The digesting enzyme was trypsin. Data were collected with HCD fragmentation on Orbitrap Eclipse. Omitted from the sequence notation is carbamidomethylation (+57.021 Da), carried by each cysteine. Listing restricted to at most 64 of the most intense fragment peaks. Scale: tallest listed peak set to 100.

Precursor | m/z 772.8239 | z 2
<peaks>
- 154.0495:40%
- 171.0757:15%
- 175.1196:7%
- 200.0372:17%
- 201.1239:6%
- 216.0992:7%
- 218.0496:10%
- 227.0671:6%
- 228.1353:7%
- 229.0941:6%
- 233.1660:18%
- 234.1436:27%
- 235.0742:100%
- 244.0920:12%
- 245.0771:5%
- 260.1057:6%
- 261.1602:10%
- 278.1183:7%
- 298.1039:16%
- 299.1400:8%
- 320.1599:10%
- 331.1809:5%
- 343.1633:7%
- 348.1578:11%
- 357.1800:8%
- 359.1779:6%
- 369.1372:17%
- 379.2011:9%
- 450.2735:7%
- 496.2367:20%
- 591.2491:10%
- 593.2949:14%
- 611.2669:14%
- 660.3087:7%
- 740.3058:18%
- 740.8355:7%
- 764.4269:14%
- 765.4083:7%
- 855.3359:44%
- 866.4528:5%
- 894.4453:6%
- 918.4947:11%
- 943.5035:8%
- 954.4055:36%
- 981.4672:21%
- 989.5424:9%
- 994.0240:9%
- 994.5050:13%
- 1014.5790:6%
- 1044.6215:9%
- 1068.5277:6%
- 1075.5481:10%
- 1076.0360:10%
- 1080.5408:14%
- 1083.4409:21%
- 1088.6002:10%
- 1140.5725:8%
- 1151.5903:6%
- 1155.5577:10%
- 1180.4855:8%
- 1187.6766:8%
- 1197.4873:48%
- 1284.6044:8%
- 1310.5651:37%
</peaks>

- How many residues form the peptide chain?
  It has 13 residues.

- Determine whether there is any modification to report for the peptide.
  Yes, report oxidation on M2.

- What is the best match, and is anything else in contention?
  SM[+15.9949]INEVDEDFDSK (confidence 99%)

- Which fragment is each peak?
  171.0757,b2-CH4SO
216.0992,NE-CO internal
227.0671,DE-H2O internal
228.1353,IN internal
234.1436,y2
235.0742,b2
244.0920,NE internal
245.0771,DE internal
320.1599,a3
343.1633,NEV internal
348.1578,b3
496.2367,y4
591.2491,b5
611.2669,y5
740.3058,y6
855.3359,y7
954.4055,y8
1083.4409,y9
1197.4873,y10
1310.5651,y11